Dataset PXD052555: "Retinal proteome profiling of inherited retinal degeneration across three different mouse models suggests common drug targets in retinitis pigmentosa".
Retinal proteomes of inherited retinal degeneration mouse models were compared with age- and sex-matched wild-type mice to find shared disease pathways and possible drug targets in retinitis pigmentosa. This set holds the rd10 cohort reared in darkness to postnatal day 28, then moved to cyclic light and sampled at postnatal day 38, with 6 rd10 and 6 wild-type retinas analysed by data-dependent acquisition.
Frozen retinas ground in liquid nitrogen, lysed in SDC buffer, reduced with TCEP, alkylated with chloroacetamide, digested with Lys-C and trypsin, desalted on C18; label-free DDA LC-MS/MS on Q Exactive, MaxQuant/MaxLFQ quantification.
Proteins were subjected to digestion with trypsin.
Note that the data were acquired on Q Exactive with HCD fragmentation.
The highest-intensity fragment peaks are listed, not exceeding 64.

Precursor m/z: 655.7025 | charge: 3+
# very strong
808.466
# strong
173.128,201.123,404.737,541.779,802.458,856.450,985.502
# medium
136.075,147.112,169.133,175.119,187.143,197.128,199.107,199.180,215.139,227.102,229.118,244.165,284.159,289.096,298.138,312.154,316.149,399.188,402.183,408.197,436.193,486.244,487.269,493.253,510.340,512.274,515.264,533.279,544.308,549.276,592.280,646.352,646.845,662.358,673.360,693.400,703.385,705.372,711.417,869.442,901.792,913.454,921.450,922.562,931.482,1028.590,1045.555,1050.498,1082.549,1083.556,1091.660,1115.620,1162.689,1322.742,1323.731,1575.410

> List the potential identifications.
{"ISDLTIC[Carbamidomethyl]AGLIPSNHLLK": "99%"}

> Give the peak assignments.
mz,ion
147.11,y1
187.14,y3++
510.34,y4
711.42,y6
808.47,y7
404.74,y7++
1091.66,y10
1162.69,y11
201.12,b2
316.15,b3
693.40,y6-H2O
298.14,b3-H2O
512.27,b5-H2O
913.45,b9-H2O
173.13,a2
289.10,int(C[Carbamidomethyl]AG)
402.18,int(IC[Carbamidomethyl]AG)
436.19,int(PSNH)
549.28,int(PSNHL)
662.36,int(PSNHLL)

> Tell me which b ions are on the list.
b2 and b3.